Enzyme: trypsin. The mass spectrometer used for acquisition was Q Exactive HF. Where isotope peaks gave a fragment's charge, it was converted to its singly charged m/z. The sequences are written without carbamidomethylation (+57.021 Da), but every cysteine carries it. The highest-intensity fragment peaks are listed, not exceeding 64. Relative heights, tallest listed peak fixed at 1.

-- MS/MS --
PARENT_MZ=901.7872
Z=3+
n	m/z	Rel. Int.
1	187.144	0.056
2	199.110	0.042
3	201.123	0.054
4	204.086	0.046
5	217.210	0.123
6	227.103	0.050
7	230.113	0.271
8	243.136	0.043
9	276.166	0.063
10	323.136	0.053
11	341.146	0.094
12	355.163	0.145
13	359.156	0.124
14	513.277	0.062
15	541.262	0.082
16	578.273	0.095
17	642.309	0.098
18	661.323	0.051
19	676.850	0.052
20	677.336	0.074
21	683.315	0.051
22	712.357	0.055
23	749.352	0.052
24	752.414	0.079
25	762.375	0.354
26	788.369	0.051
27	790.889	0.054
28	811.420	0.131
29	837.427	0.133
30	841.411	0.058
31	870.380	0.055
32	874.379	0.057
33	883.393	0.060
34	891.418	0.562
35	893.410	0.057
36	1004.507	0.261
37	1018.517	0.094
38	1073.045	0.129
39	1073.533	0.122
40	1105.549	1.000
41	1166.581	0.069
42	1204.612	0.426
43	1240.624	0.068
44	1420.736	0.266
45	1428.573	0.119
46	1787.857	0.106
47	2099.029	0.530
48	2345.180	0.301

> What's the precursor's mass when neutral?
That works out to 2702.340 Da: (m/z − 1.00728) × 3.

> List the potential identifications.
1. TGAESITQKPEQTQVTIETQQETR | firm, 99%

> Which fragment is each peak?
int. SI: 201.123
int. PE: 227.103
b3: 230.113
int. IE: 243.136
y2: 276.166
b4-H2O: 341.146
int. PEQ: 355.163
b4: 359.156
b6-H2O: 541.262
b7-H2O: 642.309
y5: 661.323
b13-H2O++: 677.336
y6: 762.375
b8: 788.369
b15-H2O++: 790.889
b16-H2O++: 841.411
y7-NH3: 874.379
y7: 891.418
y8: 1004.507
y18++: 1073.045
y9: 1105.549
y10: 1204.612
y15: 1787.857
y20: 2345.180

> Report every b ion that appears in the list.
b3, b4 and b8.

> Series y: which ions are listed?
y2, y5, y6, y7, y8, y9, y10, y15, y18 and y20.

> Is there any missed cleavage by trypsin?
Missed sites: 0.

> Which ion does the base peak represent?
m/z 1105.549 is identified as y9, representing the last 9 residues (TIETQQETR), charge 1+.